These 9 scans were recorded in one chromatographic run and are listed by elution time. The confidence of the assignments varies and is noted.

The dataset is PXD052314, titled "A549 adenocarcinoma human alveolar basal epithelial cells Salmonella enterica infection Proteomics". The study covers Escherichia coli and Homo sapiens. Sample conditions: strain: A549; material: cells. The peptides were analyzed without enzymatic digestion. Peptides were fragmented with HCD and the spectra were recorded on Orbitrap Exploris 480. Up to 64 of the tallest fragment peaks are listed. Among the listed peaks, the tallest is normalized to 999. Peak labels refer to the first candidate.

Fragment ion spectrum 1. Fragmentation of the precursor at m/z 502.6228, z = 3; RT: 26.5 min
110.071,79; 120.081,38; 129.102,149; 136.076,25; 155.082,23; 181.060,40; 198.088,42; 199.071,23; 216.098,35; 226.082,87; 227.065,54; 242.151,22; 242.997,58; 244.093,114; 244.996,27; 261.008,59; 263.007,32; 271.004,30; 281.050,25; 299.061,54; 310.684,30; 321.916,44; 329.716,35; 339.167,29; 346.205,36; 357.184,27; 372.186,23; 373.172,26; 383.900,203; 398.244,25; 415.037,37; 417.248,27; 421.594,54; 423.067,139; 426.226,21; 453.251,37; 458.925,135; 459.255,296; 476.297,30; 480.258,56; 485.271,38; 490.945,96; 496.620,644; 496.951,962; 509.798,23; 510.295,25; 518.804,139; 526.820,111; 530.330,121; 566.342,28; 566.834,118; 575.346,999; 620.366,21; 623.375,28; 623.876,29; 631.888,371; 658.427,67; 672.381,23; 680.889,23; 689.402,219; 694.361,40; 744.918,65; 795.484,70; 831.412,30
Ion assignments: 110.071 imm. H, 216.098 a2, 226.082 b2-H2O, 227.065 b2-NH3, 244.093 b2, 329.716 y5++, 339.167 b3-H2O, 383.900 y9+++, 398.244 y6++, 417.248 y3, 421.594 y10+++, 476.297 y7++, 480.258 b8-NH3++, 496.620 precursor-H2O+++, 496.951 precursor-NH3+++, 526.820 y8++, 530.330 y4, 566.342 y9-H2O++, 566.834 y9-NH3++, 575.346 y9++, 620.366 int PTRHK, 623.375 y10-NH3++, 623.876 y10-NH3++ 13C, 631.888 y10++, 658.427 y5, 680.889 y11-NH3++, 689.402 y11++, 795.484 y6, 831.412 b7-NH3
Candidate: QDLPTRHKIREL 99%
Monoisotopic mass: 1504.8474 Da
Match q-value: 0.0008
From protein: DNA replication licensing factor MCM6 (MCM6, Q14566)
Order taken from the database: R10-L12

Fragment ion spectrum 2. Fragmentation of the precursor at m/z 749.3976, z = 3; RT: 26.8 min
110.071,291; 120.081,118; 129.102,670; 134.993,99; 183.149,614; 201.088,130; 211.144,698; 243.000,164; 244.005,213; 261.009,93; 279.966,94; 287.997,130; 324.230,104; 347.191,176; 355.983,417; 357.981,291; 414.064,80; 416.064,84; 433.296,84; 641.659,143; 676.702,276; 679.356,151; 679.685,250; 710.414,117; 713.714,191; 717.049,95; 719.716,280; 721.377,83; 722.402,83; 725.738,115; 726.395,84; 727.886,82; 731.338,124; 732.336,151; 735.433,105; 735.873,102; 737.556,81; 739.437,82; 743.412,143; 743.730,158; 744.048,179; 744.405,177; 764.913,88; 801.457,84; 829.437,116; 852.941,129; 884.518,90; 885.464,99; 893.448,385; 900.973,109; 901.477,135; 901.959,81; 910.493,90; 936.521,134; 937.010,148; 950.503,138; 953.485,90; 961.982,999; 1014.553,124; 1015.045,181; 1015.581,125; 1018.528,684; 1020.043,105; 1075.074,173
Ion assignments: 110.071 imm. H, 183.149 a2, 201.088 y2-H2O, 211.144 b2, 324.230 b3, 347.191 y3, 641.659 y16+++, 679.356 y17+++, 679.685 y17+++ 13C, 717.049 y18+++, 727.886 y12-NH3++, 743.730 precursor-NH3+++, 764.913 y13++, 829.437 y14++, 893.448 y15++, 900.973 b15++, 901.477 b15++ 13C, 950.503 b16++, 953.485 y16-NH3++, 961.982 y16++, 1014.553 b17++, 1018.528 y17++, 1075.074 y18++
Candidate: PLIHQEGNRLYREGHVKEA 99%
Monoisotopic mass: 2245.1716 Da
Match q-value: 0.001
From protein: AH receptor-interacting protein (AIP, O00170)
Order taken from the database: G7-H15, E18-A19

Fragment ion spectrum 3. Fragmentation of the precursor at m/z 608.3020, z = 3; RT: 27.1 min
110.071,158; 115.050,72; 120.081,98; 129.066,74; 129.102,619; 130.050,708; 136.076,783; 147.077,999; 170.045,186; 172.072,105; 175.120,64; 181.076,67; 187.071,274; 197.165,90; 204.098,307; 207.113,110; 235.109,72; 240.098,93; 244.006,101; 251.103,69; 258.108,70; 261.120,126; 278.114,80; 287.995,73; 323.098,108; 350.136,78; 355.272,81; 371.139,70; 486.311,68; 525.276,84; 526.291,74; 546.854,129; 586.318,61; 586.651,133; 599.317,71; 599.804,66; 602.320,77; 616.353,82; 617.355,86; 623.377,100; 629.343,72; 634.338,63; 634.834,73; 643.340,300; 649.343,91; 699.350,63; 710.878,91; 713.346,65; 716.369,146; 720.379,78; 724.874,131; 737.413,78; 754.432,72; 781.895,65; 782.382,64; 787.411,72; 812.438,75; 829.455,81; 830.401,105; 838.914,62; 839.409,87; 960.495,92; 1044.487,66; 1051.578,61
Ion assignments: 110.071 imm. H, 115.050 int GG, 129.066 y1-H2O, 130.050 y1-NH3, 136.076 imm. Y, 147.077 y1, 172.072 int NG, 187.071 y2-NH3, 204.098 y2, 207.113 int YA-CO, 235.109 int YA, 261.120 y3, 278.114 int YN, 350.136 int ADY, 355.272 b3, 486.311 b4, 526.291 b9++, 634.338 b11-H2O++, 634.834 b11-H2O++ 13C, 643.340 b11++, 724.874 b12++, 737.413 b6, 781.895 b13++, 830.401 b15-NH3++, 838.914 b15++, 839.409 b15++ 13C, 1051.578 b9
Candidate: KLIMHNKADYAYNGGQ 99%
Monoisotopic mass: 1821.8832 Da
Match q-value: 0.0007
From protein: Protein unc-119 homolog B (UNC119B, A6NIH7)
Order taken from the database: K1-I3, H5-N6, K7-D9, Y10-A11

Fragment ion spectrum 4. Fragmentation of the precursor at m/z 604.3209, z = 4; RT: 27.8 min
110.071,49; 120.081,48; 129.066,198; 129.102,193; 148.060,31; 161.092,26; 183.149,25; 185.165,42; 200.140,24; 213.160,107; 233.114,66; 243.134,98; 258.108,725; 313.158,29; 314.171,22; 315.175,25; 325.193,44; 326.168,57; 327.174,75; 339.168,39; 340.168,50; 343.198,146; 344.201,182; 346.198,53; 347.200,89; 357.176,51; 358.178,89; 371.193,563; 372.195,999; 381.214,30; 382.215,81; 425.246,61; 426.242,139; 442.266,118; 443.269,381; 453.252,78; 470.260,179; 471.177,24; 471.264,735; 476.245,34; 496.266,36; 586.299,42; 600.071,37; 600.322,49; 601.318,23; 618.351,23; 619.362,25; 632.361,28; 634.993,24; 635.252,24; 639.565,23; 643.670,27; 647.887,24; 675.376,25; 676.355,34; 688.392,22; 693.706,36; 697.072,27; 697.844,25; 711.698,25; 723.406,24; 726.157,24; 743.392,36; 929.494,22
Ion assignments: 110.071 imm. H, 148.060 y1, 161.092 a2, 371.193 b4-NH3, 470.260 b5-NH3, 632.361 y5, 676.355 y17+++, 743.392 y12++, 929.494 b9
Candidate: STAKVAEIEHAEKEKMKEKVE 60%

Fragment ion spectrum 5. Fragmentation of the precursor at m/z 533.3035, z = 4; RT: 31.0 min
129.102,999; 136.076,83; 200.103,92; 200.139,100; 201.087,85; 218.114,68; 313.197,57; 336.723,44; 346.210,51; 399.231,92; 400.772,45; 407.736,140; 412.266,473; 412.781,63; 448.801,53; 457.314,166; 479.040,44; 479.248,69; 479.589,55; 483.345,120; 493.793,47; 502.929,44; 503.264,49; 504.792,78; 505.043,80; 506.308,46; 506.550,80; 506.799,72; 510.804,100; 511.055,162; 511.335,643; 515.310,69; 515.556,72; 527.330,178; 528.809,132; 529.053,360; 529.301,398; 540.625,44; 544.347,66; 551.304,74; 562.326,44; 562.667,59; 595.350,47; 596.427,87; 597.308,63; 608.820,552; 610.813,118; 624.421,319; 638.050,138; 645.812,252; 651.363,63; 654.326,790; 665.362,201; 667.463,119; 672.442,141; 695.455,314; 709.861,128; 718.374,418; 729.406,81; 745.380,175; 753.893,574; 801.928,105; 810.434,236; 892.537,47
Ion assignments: 136.076 imm. Y, 200.139 int AK, 313.197 b3, 407.736 y6++, 412.266 b4, 479.248 y11+++, 502.929 y12+++, 503.264 y12+++ 13C, 511.335 b5, 540.625 y13+++, 596.427 a6, 610.813 y9++, 624.421 b6, 645.812 y10-NH3++, 654.326 y10++, 667.463 a7, 695.455 b7, 709.861 y11-NH3++, 718.374 y11++, 745.380 y12-NH3++, 753.893 y12++, 801.928 y13-NH3++, 810.434 y13++
Candidate: RGVVVLAKSYNEQRIRQN 90%
Monoisotopic mass: 2129.1818 Da
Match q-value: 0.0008
Order taken from the database: R1-V3, Y10-E12, Q13-N18

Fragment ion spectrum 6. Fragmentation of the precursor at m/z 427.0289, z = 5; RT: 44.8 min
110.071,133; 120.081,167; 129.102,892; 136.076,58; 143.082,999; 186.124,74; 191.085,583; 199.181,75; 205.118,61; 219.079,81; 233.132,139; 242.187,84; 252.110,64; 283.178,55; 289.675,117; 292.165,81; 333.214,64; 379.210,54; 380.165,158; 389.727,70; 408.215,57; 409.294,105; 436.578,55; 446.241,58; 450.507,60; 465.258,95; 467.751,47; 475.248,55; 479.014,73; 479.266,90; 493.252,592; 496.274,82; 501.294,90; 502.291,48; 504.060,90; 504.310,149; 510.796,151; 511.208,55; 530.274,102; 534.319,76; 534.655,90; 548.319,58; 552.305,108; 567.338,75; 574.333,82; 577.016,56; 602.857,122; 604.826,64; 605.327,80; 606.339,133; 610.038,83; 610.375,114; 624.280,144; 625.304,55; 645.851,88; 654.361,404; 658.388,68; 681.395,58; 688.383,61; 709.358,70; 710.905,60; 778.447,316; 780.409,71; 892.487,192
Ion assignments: 110.071 imm. H, 136.076 imm. Y, 191.085 a2, 205.118 y2, 219.079 b2, 252.110 int GGH, 283.178 int PGK, 333.214 y3, 379.210 int HGAL, 389.727 y7++, 436.578 y12+++, 446.241 int PGKY, 496.274 y4, 510.796 y9++, 567.338 y10++, 574.333 int PGKYK, 602.857 y11++, 645.851 y12-NH3++, 654.361 y12++, 681.395 y6, 710.905 y13++, 778.447 y7, 892.487 y8
Candidate: SMGGHGALICALKNPGKYKSV 99%
Monoisotopic mass: 2130.1078 Da
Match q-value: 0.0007
From protein: S-formylglutathione hydrolase (ESD, P10768)
Order taken from the database: S1-M2, G3-L8, G16-K17, S20-V21

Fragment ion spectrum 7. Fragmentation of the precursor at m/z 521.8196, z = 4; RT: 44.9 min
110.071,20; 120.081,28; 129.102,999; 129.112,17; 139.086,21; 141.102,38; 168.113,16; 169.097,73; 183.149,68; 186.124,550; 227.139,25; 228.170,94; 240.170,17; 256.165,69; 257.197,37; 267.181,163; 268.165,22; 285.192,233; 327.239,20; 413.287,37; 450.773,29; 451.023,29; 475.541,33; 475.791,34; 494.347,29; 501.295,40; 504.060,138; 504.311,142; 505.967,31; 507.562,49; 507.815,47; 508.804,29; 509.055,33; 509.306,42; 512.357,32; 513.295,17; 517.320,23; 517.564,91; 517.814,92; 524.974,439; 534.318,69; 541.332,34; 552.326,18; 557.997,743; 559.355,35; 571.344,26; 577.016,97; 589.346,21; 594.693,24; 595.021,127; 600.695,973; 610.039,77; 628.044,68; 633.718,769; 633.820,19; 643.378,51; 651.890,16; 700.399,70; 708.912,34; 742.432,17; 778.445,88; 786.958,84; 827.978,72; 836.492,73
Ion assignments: 120.081 imm. F, 168.113 b2-H2O, 169.097 b2-NH3, 186.124 b2, 228.170 int KV, 256.165 int VGV, 257.197 a3, 267.181 b3-H2O, 268.165 b3-NH3, 285.192 b3, 327.239 int VKV, 413.287 b4, 450.773 y17++++, 451.023 y17++++ 13C, 475.541 y18++++, 475.791 y18++++ 13C, 494.347 b5-H2O, 505.967 y14+++, 507.562 y19++++, 507.815 y19++++ 13C, 509.306 b15+++, 512.357 b5, 513.295 b11-H2O++, 517.320 precursor-H2O++++, 517.564 precursor-NH3++++, 517.814 precursor-NH3++++ 13C, 524.974 y15+++, 541.332 y10-NH3++, 557.997 y16+++, 559.355 y5, 600.695 y17+++, 633.718 y18+++, 643.378 y12-NH3++, 651.890 y12++, 700.399 y13-NH3++, 708.912 y13++, 778.445 y15-NH3++, 786.958 y15++, 827.978 y16-NH3++, 836.492 y16++
Candidate: GKVKVGVNGFGRIGRLVTRA 90%
Monoisotopic mass: 2083.2491 Da
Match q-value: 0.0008
From protein: Glyceraldehyde-3-phosphate dehydrogenase (GAPDH, P04406)
Order taken from the database: G9-R15, L16-A20

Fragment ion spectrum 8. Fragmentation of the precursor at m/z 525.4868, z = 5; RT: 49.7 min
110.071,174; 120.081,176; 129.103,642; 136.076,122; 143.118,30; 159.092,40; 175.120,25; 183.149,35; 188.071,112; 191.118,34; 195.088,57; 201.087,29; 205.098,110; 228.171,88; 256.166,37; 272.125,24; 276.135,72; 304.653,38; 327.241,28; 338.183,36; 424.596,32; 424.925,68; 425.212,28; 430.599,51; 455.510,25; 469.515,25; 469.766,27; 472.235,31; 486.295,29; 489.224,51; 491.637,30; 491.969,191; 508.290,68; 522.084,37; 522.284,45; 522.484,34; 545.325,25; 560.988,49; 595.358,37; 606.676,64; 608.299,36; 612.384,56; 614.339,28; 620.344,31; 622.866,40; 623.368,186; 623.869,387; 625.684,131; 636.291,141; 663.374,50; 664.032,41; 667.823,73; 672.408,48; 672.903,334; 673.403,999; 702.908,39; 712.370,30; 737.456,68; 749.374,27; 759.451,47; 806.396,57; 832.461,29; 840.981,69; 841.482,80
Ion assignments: 110.071 imm. H, 120.081 imm. F, 136.076 imm. Y, 175.120 y1, 338.183 y2, 430.599 y10+++, 472.235 b9++, 489.224 b5, 508.290 y4, 522.084 precursor-NH3^5, 522.284 precursor-NH3^5 13C, 522.484 precursor-NH3^5 13C2, 560.988 y13+++, 606.676 y14+++, 608.299 a6, 625.684 y15+++, 636.291 b6, 663.374 y16+++, 667.823 b12++, 702.908 y11++, 749.374 b7, 759.451 y12++, 806.396 b8, 832.461 y13-NH3++, 840.981 y13++, 841.482 y13++ 13C
Candidate: GRSMGFIGHYLDQKRLKQGLYR 99%
Monoisotopic mass: 2622.3965 Da
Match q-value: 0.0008
From protein: ATP-citrate synthase (ACLY, P53396)
Order taken from the database: G1-G5, Q13-Q18, G19-L20

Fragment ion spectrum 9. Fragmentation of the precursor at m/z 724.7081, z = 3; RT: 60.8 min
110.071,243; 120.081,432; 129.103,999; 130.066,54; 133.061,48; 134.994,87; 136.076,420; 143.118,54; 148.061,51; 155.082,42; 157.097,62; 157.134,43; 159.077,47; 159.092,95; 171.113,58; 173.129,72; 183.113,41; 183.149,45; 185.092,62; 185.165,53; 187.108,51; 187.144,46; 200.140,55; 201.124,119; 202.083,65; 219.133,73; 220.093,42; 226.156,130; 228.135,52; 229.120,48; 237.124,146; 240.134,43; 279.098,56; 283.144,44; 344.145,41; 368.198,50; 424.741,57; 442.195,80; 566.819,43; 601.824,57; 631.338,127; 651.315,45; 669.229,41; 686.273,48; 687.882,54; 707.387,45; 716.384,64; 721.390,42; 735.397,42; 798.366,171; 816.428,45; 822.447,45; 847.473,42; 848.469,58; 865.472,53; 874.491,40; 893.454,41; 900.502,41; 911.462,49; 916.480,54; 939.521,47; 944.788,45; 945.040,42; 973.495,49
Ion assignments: 110.071 imm. H, 120.081 imm. F, 136.076 imm. Y, 148.061 y1, 200.140 a3, 228.135 b3, 368.198 b7++, 424.741 b8++, 566.819 b11++, 631.338 b12++, 651.315 int PKFYD, 687.882 b13++, 735.397 b7, 798.366 y6, 848.469 b8, 865.472 b16-NH3++, 893.454 y7-H2O, 911.462 y7
Candidate: AGVDHRVILGNELPKFYDE 90%
Monoisotopic mass: 2171.1011 Da
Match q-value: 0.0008
From protein: Proteasome subunit beta type-9 (PSMB9, P28065)
Order taken from the database: A1-V3, D4-V7, L9-N11, P14-D18